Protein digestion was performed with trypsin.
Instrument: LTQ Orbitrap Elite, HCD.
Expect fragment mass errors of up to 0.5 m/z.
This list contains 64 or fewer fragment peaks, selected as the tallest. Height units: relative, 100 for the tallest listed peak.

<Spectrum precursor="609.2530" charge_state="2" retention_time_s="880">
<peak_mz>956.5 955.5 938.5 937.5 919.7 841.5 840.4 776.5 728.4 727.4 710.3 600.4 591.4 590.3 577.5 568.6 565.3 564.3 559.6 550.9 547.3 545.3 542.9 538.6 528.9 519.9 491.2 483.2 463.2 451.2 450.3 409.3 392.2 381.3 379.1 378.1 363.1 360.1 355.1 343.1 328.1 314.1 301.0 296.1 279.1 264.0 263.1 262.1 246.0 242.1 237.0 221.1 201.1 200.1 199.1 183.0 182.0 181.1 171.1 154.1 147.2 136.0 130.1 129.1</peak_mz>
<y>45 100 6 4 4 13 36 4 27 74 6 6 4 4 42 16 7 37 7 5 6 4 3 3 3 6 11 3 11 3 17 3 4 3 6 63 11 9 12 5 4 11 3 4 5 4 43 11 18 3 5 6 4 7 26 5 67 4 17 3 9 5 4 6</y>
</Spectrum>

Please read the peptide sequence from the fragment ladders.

Precursor m/z 609.2530, charge 2+, neutral mass 1216.491 Da.

The y series is read from the C-terminus and starts from water plus a proton (19.018):
y1 147.2: +128.2 = K/Q
y2 262.1: +114.9 = D
y3 363.1: +101.0 = T
y4 450.3: +87.2 = S
y5 564.3: +114.0 = N
y6 727.4: +163.1 = Y
y7 840.4: +113.0 = L/I
y8 955.5: +115.1 = D
From the final y ion to the full peptide (MH+): 262.0 = possibly D + F, or D + M(+15.99), or M + M, or V + Y (order not shown)

Here is the b series, read from the N-terminus and starting from a proton (1.007):
b2 263.1: +262.1 = possibly D + F, or D + M(+15.99), or M + M, or V + Y (order not shown)
b3 378.1: +115.0 = D
b4 491.2: +113.1 = L/I

Result: <gap 262.1>DLYNSTD(K/Q), incomplete where a mass is shown. Leu and Ile weigh the same, so both are written L.

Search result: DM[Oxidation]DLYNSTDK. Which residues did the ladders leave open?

Gap 262.1 -> DM[Oxidation] (262.062)
Whole peptide: calculated 1216.492 Da, measured 1216.491.

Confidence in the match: 0.99
Fragment annotation:
955.5  y8
727.4  y6
378.1  b3
263.1  b2
564.3  y5
840.4  y7
728.4  y6+i
450.3  y4
841.5  y7+i
463.2  a4
262.1  y2
491.2  b4
363.1  y3
360.1  b3-18
147.2  y1
565.3  y5+i
547.3  y5-17
379.1  b3+i
129.1  y1-18
710.3  y6-17
937.5  y8-18
451.2  y4+i